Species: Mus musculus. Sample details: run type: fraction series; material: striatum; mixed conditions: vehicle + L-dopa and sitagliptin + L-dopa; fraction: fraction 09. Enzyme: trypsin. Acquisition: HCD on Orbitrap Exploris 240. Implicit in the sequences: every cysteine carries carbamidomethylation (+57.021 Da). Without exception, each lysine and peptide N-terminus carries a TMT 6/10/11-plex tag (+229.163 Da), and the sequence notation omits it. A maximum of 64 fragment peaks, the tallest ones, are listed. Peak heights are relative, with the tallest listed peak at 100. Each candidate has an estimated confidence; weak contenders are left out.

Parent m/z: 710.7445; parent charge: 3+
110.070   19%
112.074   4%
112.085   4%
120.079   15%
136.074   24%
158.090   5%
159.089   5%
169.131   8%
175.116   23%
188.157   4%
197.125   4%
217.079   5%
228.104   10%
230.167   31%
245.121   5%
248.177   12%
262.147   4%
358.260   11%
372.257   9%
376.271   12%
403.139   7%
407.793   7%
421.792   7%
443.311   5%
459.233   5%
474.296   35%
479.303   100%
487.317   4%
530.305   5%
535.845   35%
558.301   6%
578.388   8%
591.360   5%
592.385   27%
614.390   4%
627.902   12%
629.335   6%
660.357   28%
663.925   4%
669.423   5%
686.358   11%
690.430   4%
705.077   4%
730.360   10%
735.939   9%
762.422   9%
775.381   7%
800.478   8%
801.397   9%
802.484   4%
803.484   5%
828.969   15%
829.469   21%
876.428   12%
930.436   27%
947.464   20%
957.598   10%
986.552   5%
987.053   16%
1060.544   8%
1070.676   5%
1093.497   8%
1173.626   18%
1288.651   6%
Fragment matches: b5++ = 479.303, b6++ = 535.845, y4 = 474.296, intact tag = 230.167, y6 = 660.357, y9-NH3 = 930.436, b7++ = 592.385, y1 = 175.116, b12++ isotope = 829.469, y9 = 947.464, y11 = 1173.626, b12++ = 828.969, b8++ = 627.902, y8 = 876.428, b5 = 957.598, b3++ = 372.257, b10++ = 735.939, y10 = 1060.544, internal-TDAD = 403.139, b4++ = 421.792, y7 = 775.381, y12 = 1288.651, y1-NH3 = 158.090, b9-H2O++ = 669.423, y2-NH3 = 245.121, b6 = 1070.676, internal-TD = 217.079, imm R-NH3 = 112.085, y2 = 262.147
ID: GKVVDLLATDADIVSR
Probability: 0.99
Mods: only the fixed ones | Formula: C88[13C]8H166N22[15N]2O29 | Mass error: -16.2 ppm | Intensity explained: 64% | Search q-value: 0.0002 | Source protein: Adenylosuccinate synthetase isozyme 1 (Adss1, P28650) | Residues: 47-62 | Taxon: Mus musculus | Neutral mass: 2129.212 Da